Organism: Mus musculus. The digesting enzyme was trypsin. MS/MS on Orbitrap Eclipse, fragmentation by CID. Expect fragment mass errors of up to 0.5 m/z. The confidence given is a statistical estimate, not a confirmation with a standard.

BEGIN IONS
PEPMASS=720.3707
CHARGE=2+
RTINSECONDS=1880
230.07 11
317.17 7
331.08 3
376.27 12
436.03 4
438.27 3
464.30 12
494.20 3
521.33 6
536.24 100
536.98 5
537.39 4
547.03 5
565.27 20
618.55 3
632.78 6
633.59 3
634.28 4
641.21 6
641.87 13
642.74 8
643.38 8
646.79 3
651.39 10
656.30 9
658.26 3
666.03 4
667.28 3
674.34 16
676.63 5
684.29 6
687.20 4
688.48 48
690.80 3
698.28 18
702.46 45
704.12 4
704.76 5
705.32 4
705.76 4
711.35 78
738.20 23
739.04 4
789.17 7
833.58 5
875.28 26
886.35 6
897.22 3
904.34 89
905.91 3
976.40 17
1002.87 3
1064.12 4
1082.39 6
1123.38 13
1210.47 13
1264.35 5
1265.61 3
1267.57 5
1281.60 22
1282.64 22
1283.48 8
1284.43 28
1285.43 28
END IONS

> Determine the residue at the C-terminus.
Lysine, symbol K.

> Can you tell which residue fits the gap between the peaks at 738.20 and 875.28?
Delta = 137.08; match: histidine (H) (residue mass 137.06).

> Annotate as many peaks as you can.
317.17,b1
376.27,y1
438.27,y5++
464.30,b2
536.24,y2
565.27,b3
634.28,y3-NH3
651.39,y3
674.34,a4
684.29,b4-H2O
702.46,b4
711.35,precursor-H2O++
738.20,y4
739.04,y4 M+1
789.17,b5
875.28,y5
886.35,b6-H2O
904.34,b6
976.40,y6
1123.38,y7

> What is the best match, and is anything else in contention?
{"[TMT6plex]-SFTHSDC[Carbamidomethyl]K[TMT6plex]": "99%"}

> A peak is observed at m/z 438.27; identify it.
m/z 438.27 is labelled y5++, which refers to the last 5 residues (HSDCK), charge 2+.